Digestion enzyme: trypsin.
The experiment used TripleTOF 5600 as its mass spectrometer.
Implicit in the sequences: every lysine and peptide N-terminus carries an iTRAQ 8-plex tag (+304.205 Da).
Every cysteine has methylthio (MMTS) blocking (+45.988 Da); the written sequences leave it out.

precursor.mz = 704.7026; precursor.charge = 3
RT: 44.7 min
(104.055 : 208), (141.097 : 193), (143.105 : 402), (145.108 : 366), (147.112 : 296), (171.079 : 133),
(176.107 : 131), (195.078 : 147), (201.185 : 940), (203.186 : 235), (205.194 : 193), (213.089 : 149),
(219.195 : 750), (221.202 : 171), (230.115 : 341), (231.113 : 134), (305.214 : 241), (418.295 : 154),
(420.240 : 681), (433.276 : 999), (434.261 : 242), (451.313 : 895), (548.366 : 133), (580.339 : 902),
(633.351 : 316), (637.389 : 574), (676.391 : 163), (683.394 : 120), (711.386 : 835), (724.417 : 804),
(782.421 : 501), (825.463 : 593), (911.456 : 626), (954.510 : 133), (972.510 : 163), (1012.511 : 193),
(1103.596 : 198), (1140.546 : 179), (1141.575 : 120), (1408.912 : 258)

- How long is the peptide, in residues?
  13 residues long.

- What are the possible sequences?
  {"QFMAETQFTSGEK": "99%"}

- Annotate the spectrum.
  y1 (451.313), y3 (637.389), y4 (724.417), y5 (825.463), b1 (433.276), b2 (580.339), b3 (711.386), b4 (782.421), b5 (911.456), b6 (1012.511), b7 (1140.546), y6-18 (954.510), a3 (683.394), internal-TQ (230.115), Imm-M (104.055), whole tag (305.214)

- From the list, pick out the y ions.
  y1, y3, y4 and y5.

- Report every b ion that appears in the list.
  b1, b2, b3, b4, b5, b6 and b7.

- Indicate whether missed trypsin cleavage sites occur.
  None present.

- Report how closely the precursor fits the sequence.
  The expected m/z is 704.7012, making the error +1.9 ppm.